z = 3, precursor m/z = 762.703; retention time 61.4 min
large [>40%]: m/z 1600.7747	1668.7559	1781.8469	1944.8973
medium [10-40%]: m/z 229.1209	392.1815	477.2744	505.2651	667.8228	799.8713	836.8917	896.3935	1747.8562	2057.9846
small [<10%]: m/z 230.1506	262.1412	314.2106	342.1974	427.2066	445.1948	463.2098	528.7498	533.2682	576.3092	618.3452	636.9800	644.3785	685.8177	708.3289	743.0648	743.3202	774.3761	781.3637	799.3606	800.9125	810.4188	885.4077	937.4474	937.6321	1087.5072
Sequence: [Formyl]-SIYILASVLTESGSEM[Oxidation]VDAEK [doubtful]
Ion assignments:
m/z 229.1209: b2
m/z 392.1815: b3
m/z 445.1948: y4-17
m/z 505.2651: b4
m/z 618.3452: b5
m/z 708.3289: y6
m/z 799.3606: y15^2+
m/z 1668.7559: y16
m/z 1781.8469: y17
m/z 2057.9846: y19

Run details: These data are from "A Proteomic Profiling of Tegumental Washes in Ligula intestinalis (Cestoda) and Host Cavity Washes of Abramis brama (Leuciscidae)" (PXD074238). Experimental condition: extract: PBS wash with protease inhibitors. Enzyme used for proteolysis: trypsin. Data acquired on timsTOF Pro.